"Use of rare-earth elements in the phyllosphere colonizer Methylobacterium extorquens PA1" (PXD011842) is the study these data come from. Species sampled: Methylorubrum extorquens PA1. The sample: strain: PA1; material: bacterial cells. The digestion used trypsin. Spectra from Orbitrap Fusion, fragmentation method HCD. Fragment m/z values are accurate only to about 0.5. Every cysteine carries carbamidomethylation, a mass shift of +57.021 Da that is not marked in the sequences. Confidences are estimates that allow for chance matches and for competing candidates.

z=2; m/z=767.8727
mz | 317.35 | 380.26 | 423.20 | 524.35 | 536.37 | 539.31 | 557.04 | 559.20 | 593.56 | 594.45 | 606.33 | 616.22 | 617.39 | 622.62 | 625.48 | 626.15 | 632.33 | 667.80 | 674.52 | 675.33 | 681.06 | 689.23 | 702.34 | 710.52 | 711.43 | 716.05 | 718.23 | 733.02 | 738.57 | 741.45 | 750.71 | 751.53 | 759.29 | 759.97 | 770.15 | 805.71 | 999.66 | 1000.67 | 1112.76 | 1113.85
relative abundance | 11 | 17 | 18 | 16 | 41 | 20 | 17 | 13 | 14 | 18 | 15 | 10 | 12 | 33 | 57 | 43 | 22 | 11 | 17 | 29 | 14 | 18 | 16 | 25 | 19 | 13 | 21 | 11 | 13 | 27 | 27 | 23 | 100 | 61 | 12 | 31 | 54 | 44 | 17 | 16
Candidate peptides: {"N(+0.98)AVHIGHSTGGGEAAR": 0.95}
PTMs: deamidation on N1
Bonds covered: 10 of 15
Measured neutral mass: 1533.731 Da
Residues the ladder does not order: A2-V3, G10-E13
Fragment matches: y3 (317.35), b4 (423.20), b5 (536.37), y12++ (557.04), b6 (593.56), y7 (617.39), y13++ (625.48), b15++ (681.06), y15++ (710.52), y8 (718.23), p-H2O++ (759.29), y9 (805.71), y11 (999.66), y11 iso1 (1000.67), y12 (1112.76)